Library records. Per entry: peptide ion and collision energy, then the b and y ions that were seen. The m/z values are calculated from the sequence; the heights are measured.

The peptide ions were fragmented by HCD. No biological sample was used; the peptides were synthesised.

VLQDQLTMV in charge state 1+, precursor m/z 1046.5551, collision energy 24
929.4761|100% "b_8"
697.3879|92% "b_6"
798.4356|88% "b_7"
584.3038|45% "b_5"
456.2453|25% "b_4"
834.4026|22% "y_7"

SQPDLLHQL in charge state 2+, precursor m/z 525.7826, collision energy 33
835.4672|100% "y_7"
216.0979|93% "b_2"
397.2194|82% "y_3"
418.2372|45% "y_7^2+"
132.1019|31% "y_1"
738.4145|21% "y_6"
510.3035|19% "y_4"
623.3875|19% "y_5"
260.1605|12% "y_2"

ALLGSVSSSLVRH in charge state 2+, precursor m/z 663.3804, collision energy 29
785.4265|100% "y_7"
571.3198|97% "y_11^2+"
1028.5483|80% "y_10"
185.1284|63% "b_2"
514.7778|40% "y_10^2+"
884.4948|33% "y_8"
698.3944|30% "y_6"
1141.6324|28% "y_11"
971.5269|26% "y_9"
156.0768|25% "y_1"
312.1779|21% "y_2"
611.3624|17% "y_5"
298.2125|16% "b_3"
1170.6841|12% "b_12"
486.2671|11% "y_9^2+"
411.2463|11% "y_3"
524.3303|11% "y_4"
355.2340|10% "b_4"
627.8619|10% "y_12^2+"
442.2660|10% "b_5"
628.3665|8% "b_7"
442.7511|5% "y_8^2+"
541.3344|5% "b_6"
393.2169|3% "y_7^2+"
585.8457|2% "b_12^2+"
715.3985|1% "b_8"
915.5146|1% "b_10"

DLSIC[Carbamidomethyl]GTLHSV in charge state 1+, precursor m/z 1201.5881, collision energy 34
342.1772|100% "y_3"
773.3610|30% "y_7"
997.4772|28% "b_9"
316.1503|26% "b_3"
613.3304|20% "y_6"
455.2613|19% "y_4"
1084.5092|14% "b_10"
747.3342|14% "b_7"
229.1183|11% "b_2"
429.2344|10% "b_4"
556.3090|8% "y_5"
973.4772|7% "y_9"
886.4451|7% "y_8"
1086.5612|6% "y_10"
589.2650|5% "b_5"
860.4182|4% "b_8"
205.1183|4% "y_2"
646.2865|3% "b_6"

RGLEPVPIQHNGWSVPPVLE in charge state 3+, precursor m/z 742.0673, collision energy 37
554.3184|100% "y_5"
652.3777|60% "b_6"
148.0604|48% "y_1"
261.1445|48% "y_2"
990.5731|39% "b_9"
649.8518|36% "b_12^2+"
786.4075|33% "b_14^2+"
786.9121|29% "y_14^2+"
621.3411|27% "b_11^2+"
742.8915|27% "b_13^2+"
457.2657|22% "y_4"
653.3868|20% "y_6"
835.9417|19% "b_15^2+"
456.2565|18% "b_4"
836.4463|18% "y_15^2+"
862.5145|16% "b_8"
564.3196|15% "b_10^2+"
1127.6320|6% "b_10"
749.4304|6% "b_7"